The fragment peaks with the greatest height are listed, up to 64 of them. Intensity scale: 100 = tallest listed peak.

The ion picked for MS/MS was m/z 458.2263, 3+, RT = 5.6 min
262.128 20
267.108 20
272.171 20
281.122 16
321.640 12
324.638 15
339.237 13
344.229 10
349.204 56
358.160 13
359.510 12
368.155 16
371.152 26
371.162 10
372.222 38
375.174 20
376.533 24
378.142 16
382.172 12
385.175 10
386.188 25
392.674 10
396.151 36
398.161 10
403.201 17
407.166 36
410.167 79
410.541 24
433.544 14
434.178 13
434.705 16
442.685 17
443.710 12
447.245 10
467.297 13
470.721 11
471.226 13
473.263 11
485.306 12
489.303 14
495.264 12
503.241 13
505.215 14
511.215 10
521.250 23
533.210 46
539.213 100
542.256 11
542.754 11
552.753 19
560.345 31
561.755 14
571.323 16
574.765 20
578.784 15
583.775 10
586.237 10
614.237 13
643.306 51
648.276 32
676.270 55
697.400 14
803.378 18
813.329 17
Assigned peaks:
- y(5), 489.303
- y(6) +A, 560.345
- y(7) +H, 697.400
- y(7)++, 349.204
- y(11)+++, 410.541
- b(2) +(ac)-TH, 281.122
- b(3) +E, 410.167
- b(4) +E, 539.213
- b(5) +H, 676.270
- b(6) +H, 813.329
- b(6)++, 407.166
- b(7)++ +A, 442.685
- b(9)++ +AK, 542.256
- b(6)-H2O++, 398.161
- b(10)-H2O++, 583.775
- a(3), 382.172
- a(4), 511.215
- a(5), 648.276
- AAKT internal, 372.222
- HEE-H2O internal, 378.142
- HEE internal, 396.151
- HEEH internal, 533.210
- b(9)++ 13C, 542.754
Proposed sequence: (ac)-THEEHHAAKTLG
Match confidence: very high, 99%
Modified residues: acetylation on the N-terminus | Calculated monoisotopic mass: 1371.6531 Da | Intensity explained: 51% | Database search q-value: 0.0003

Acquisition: Biological source: Mus musculus. Sample conditions: material: hippocampus; extract: endogenous peptide extract. The peptides went into the measurement without being digested by a protease. MS instrument: timsTOF HT.